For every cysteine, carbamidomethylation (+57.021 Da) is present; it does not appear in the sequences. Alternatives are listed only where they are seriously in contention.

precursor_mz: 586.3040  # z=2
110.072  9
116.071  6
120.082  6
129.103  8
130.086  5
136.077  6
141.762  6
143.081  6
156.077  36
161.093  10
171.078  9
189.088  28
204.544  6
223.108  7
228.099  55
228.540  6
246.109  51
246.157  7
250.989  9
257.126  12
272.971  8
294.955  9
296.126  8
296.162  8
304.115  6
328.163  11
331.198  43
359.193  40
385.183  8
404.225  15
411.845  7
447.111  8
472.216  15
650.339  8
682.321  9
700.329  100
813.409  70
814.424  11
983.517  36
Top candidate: STGLILDSGATH, probability 99%
Molecular formula: C49H82N14O19
Precursor error: +4.6 ppm
From protein: Actin-like protein 6A (ACTL6A, O96019)
Position in protein: 165-176
Taxon: Homo sapiens
Measured neutral mass: 1170.593 Da
Peak assignments:
110.072  9 (imm(H))
116.071  6 (unassigned)
120.082  6 (unassigned)
129.103  8 (unassigned)
130.086  5 (unassigned)
136.077  6 (unassigned)
141.762  6 (unassigned)
143.081  6 (unassigned)
156.077  36 (y1)
161.093  10 (a2)
171.078  9 (b2-H2O)
189.088  28 (b2)
204.544  6 (unassigned)
223.108  7 (unassigned)
228.099  55 (b3-H2O)
228.540  6 (unassigned)
246.109  51 (b3)
246.157  7 (unassigned)
250.989  9 (unassigned)
257.126  12 (y2)
272.971  8 (unassigned)
294.955  9 (unassigned)
296.126  8 (unassigned)
296.162  8 (unassigned)
304.115  6 (unassigned)
328.163  11 (y3)
331.198  43 (a4)
359.193  40 (b4)
385.183  8 (y4)
404.225  15 (unassigned)
411.845  7 (unassigned)
447.111  8 (unassigned)
472.216  15 (y5)
650.339  8 (unassigned)
682.321  9 (y7-H2O)
700.329  100 (y7)
813.409  70 (y8)
814.424  11 (unassigned)
983.517  36 (y10)

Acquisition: Material from Homo sapiens was analysed. The fragments were produced by HCD.